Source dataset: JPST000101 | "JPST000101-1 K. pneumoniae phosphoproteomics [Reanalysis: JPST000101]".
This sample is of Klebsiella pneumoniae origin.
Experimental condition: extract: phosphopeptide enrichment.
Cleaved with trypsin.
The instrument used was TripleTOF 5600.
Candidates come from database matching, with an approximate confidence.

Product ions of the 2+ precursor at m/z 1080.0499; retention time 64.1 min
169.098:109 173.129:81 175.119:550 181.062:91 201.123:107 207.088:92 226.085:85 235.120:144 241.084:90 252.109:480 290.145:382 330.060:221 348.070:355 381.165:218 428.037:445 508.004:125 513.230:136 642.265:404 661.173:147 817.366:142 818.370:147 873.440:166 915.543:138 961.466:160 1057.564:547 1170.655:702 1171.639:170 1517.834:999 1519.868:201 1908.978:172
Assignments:
y1+ +R 175.12
y2+ +D 290.15
y8+ 873.44
y10+ +AI 1057.56
y11+ +L 1170.66
y14+ +PHI 1517.83
b2+ +HN 252.11
b5+ +FNE 642.27
b3-H2O+ 381.17
internal PH 235.12
Peptide: HNFNEPHILAIAQAIAEDR (90%)
Monoisotopic mass: 2158.0919 Da | Precursor mass error: -3.1 ppm | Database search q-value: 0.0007 | Neutral mass: 2158.085 Da | Order not fixed by the main ion series: H1-N2, F3-E5, P6-I8, A10-I11, A12-E17